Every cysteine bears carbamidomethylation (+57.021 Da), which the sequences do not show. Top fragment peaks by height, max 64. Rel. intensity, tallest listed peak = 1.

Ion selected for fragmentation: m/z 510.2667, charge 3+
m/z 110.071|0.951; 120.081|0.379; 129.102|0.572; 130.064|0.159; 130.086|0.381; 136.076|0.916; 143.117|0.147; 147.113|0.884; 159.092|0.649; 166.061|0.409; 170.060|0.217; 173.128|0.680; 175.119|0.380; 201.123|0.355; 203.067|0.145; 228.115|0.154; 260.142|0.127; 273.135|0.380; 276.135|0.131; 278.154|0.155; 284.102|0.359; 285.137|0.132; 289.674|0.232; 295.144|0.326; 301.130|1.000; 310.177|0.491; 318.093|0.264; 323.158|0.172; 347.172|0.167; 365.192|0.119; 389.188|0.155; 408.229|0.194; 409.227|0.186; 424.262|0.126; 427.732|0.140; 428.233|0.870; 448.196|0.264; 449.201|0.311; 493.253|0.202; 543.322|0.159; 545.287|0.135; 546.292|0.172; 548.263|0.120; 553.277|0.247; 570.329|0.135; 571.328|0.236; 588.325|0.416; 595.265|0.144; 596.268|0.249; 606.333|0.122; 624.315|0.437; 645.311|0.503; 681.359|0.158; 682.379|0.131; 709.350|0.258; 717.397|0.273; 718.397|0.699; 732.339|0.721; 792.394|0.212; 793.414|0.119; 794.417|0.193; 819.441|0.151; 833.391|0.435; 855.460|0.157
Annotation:
147.113	y1 +K
278.154	y2 +M
553.277	y4 +FQ
624.315	y5 +A
794.417	y7 +GL
365.192	b3 +LNH
493.253	b4 +Q
606.333	b5 +L
792.394	b7 +EG
129.102	y1-H2O
130.086	y1-NH3
260.142	y2-H2O
389.188	y3-NH3
588.325	b5-H2O
347.172	internal-AFQ
110.071	imm(H)
120.081	imm(F)
Ranked matches:
* LNHQLEGLAFQMK - near certain, 99%
Modifications: none | Molecular formula: C68H109N19O19S | Calculated mass: 1527.7868 Da | Precursor error: -5.6 ppm | Matched intensity: 28% | Cleavages seen: 9 of 12 | Protein match: Apolipoprotein A-IV (APOA4, Q32PJ2)

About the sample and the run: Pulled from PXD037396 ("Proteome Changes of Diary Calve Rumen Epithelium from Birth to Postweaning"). The sample was sourced from Bos taurus. Sample conditions: strain: Holstein; material: rumen epithelium. Digest: trypsin. Spectra were acquired by HCD fragmentation; the instrument was Q Exactive HF.